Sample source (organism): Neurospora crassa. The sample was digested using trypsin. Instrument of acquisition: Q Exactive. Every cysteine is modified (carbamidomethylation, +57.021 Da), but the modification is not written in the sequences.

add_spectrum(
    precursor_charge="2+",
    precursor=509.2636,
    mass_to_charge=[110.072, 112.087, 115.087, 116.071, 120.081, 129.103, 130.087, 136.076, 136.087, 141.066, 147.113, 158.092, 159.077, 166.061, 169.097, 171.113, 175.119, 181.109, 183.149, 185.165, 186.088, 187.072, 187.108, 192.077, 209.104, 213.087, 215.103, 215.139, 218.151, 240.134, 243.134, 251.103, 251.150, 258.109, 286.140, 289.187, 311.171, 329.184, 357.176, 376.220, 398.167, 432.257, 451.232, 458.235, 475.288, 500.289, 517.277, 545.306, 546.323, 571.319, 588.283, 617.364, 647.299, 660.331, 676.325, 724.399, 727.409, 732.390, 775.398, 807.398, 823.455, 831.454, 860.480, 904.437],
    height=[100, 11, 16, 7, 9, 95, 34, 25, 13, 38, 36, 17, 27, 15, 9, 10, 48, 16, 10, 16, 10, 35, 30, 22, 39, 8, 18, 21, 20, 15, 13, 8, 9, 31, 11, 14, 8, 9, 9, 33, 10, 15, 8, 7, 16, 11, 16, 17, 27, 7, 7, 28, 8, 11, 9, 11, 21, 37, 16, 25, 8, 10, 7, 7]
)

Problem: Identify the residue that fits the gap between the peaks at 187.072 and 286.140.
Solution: The spacing comes out at 99.068. That corresponds to valine (V), residue mass 99.068.

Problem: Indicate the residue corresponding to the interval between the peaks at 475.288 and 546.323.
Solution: The match is alanine (A): gap 71.035, residue mass 71.037.

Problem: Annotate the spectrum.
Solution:
* 147.113 = y(1)
* 218.151 = y(2)
* 289.187 = y(3)
* 376.220 = y(4)
* 475.288 = y(5)
* 546.323 = y(6)
* 617.364 = y(7)
* 732.390 = y(8)
* 831.454 = y(9)
* 187.072 = b(2)
* 286.140 = b(3)
* 129.103 = y(1)-H2O
* 130.087 = y(1)-NH3
* 159.077 = a(2)
* 258.109 = int(DAA)
* 329.184 = int(AAVS)
* 357.176 = int(VDAA)

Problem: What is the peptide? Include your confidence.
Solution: ADVDAAVSAAK
Probability: 99%

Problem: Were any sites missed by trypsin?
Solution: Zero.

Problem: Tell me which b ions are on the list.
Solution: b2 and b3.